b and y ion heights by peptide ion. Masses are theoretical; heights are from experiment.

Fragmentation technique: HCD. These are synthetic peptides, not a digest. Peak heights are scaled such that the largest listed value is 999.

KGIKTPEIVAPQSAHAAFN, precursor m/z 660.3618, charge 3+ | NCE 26
133.061   216 "y1",
280.129   100 "y2",
280.135   100 "y5++",
299.208   41 "b3",
351.166   20 "y3",
377.727   79 "b7++",
422.203   20 "y4",
434.269   280 "b8++",
471.725   938 "y9++",
483.803   338 "b9++",
507.244   203 "y10++",
519.321   428 "b10++",
528.350   60 "b5",
559.262   62 "y5",
567.848   17 "b11++",
630.299   36 "y6",
631.877   50 "b12++",
717.331   105 "y7",
754.446   103 "b7",
779.441   36 "b15++",
814.960   31 "b16++",
845.390   43 "y8",
850.478   199 "b17++",
867.530   194 "b8",
924.012   142 "b18++",
925.992   38 "y18++",
942.443   999 "y9",
966.598   235 "b9",
1013.480   252 "y10",
1037.635   386 "b10",
1112.548   64 "y11"

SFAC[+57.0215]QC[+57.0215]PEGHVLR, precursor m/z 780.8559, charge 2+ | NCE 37
175.119   199 "y1",
235.108   501 "b2",
288.203   152 "y2",
306.145   177 "b3",
387.271   88 "y3",
404.227   44 "y7++",
466.175   39 "b4",
484.243   29 "y8++",
524.330   89 "y4",
581.352   346 "y5",
594.234   16 "b5",
628.287   25 "y10++",
710.394   71 "y6",
807.447   999 "y7",
967.478   487 "y8",
1095.536   232 "y9",
1255.567   193 "y10",
1326.604   131 "y11"

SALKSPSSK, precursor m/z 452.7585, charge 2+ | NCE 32
147.113   380 "y1",
159.076   405 "b2",
234.145   193 "y2",
272.160   81 "b3",
317.182   134 "y6++",
321.177   78 "y3",
373.724   441 "y7++",
400.255   36 "b4",
409.243   253 "y8++",
418.230   459 "y4",
505.262   999 "y5",
633.357   780 "y6",
671.372   46 "b7",
746.441   471 "y7",
758.404   45 "b8",
817.478   26 "y8"

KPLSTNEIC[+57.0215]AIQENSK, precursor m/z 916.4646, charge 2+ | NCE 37
147.113   627 "y1",
226.155   542 "b2",
234.145   999 "y2",
339.239   569 "b3",
348.188   968 "y3",
426.271   388 "b4",
477.230   738 "y4",
605.289   728 "y5",
718.373   458 "y6",
770.404   473 "b7",
789.410   459 "y7",
852.417   187 "y15++",
883.488   239 "b8",
949.441   543 "y8",
1043.519   297 "b9",
1062.525   222 "y9",
1114.556   641 "b10",
1227.640   301 "b11",
1305.610   182 "y11",
1493.690   247 "y13"

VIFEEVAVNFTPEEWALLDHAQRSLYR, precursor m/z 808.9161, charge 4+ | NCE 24
175.119   17 "y1",
213.160   386 "b2",
360.228   78 "b3",
489.271   71 "b4",
515.781   38 "y8++",
573.294   21 "y9++",
618.313   151 "b5",
629.836   25 "y10++",
662.006   445 "y16+++",
686.378   80 "y11++",
695.689   120 "y17+++",
717.382   145 "b6",
721.897   54 "y12++",
744.711   27 "y18+++",
782.726   72 "y19+++",
788.419   230 "b7",
814.936   74 "y13++",
815.749   93 "y20+++",
839.428   118 "y21+++",
872.450   71 "y22+++",
879.458   63 "y14++",
887.487   97 "b8",
943.979   67 "y15++",
958.479   36 "y24+++",
992.505   999 "y16++",
1001.530   95 "b9",
1007.502   66 "y25+++",
1030.554   34 "y8",
1043.029   232 "y17++",
1116.563   118 "y18++",
1148.599   53 "b10",
1173.585   174 "y19++",
1258.638   62 "y21++",
1258.665   62 "y10"

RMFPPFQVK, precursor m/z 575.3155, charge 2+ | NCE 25
147.113   573 "y1",
246.181   530 "y2",
266.639   136 "b4++",
288.149   51 "b2",
315.165   316 "b5++",
374.240   104 "y3",
388.699   180 "b6++",
435.217   463 "b3",
452.729   424 "b7++",
502.263   208 "b8++",
532.270   173 "b4",
618.361   52 "y5",
715.414   222 "y6",
776.391   536 "b6",
862.482   60 "y7",
904.450   999 "b7",
993.523   101 "y8",
1003.518   639 "b8"

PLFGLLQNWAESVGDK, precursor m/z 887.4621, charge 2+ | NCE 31
147.113   112 "y1",
211.144   999 "b2",
262.140   87 "y2",
319.161   484 "y3",
358.213   257 "b3",
415.234   498 "b4",
418.230   170 "y4",
505.262   470 "y5",
528.318   491 "b5",
634.304   308 "y6",
641.402   277 "b6",
705.341   433 "y7",
769.461   166 "b7",
782.394   161 "y14++",
883.504   78 "b8",
891.421   376 "y8",
1005.464   642 "y9",
1069.583   91 "b9",
1133.522   658 "y10",
1140.620   50 "b10",
1246.606   749 "y11",
1269.663   24 "b11",
1359.690   147 "y12",
1416.712   511 "y13",
1563.780   371 "y14",
1676.864   22 "y15"

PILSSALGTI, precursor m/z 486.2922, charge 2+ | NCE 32
132.102   999 "y1",
211.144   631 "b2",
233.150   253 "y2",
290.171   113 "y3",
324.228   245 "b3",
569.329   479 "b6",
739.435   110 "b8"

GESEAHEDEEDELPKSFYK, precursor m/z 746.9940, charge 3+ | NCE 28
147.113   178 "y1",
187.071   169 "b2",
274.103   62 "b3",
310.176   93 "y2",
385.216   425 "y6++",
403.146   28 "b4",
441.758   104 "y7++",
457.245   39 "y3",
474.183   20 "b5",
492.681   11 "b9++",
506.279   141 "y8++",
544.277   127 "y4",
557.202   27 "b10++",
563.793   61 "y9++",
611.242   73 "b6",
614.715   110 "b11++",
628.314   31 "y10++",
672.372   58 "y5",
679.237   109 "b12++",
692.835   36 "y11++",
735.779   18 "b13++",
740.285   55 "b7",
750.349   28 "y12++",
769.424   999 "y6",
814.870   95 "y13++",
855.312   56 "b8",
882.508   99 "y7",
883.399   223 "y14++",
891.869   34 "b16++",
918.918   106 "y15++",
965.403   44 "b17++",
983.439   26 "y16++",
984.354   69 "b9",
1011.551   40 "y8",
1026.955   146 "y17++",
1046.935   23 "b18++",
1113.397   72 "b10",
1126.578   45 "y9",
1228.424   187 "b11",
1357.466   282 "b12",
1470.550   146 "b13",
1499.690   12 "y12"

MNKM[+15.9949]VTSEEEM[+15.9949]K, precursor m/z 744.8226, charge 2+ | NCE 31
147.113   214 "y1",
246.091   440 "b2",
294.148   809 "y2",
374.186   513 "b3",
521.221   538 "b4",
552.233   376 "y4",
620.289   406 "b5",
622.281   915 "y10++",
679.302   457 "y11++",
768.308   401 "y6",
869.356   999 "y7",
968.424   826 "y8",
1115.459   833 "y9",
1243.554   362 "y10"

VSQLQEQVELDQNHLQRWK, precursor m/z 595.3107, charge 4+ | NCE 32
147.113   131 "y1",
187.108   94 "b2",
315.166   164 "b3",
333.192   46 "y2",
428.250   147 "b4",
491.272   75 "y7++",
555.302   186 "y8++",
556.309   135 "b5",
612.815   400 "y9++",
617.352   162 "y4",
669.357   558 "y10++",
685.352   150 "b6",
730.436   143 "y5",
733.879   999 "y11++",
783.413   562 "y12++",
813.410   112 "b7",
867.495   99 "y6",
911.963   64 "y14++",
912.479   114 "b8",
975.993   73 "y15++",
981.538   88 "y7",
1023.522   38 "b17++",
1032.535   57 "y16++",
1109.596   48 "y8"

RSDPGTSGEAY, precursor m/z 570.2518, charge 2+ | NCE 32
182.081   819 "y1",
244.140   20 "b2",
253.118   424 "y2",
257.124   5 "b5++",
307.648   23 "b6++",
351.164   4 "b7++",
359.167   679 "b3",
379.675   18 "b8++",
382.161   11 "y3",
439.182   8 "y4",
444.196   43 "b9++",
456.220   17 "b4",
479.715   29 "b10++",
513.242   84 "b5",
526.214   9 "y5",
614.289   237 "b6",
627.262   2 "y6",
701.321   206 "b7",
758.343   303 "b8",
781.336   32 "y8",
887.385   999 "b9",
958.422   484 "b10"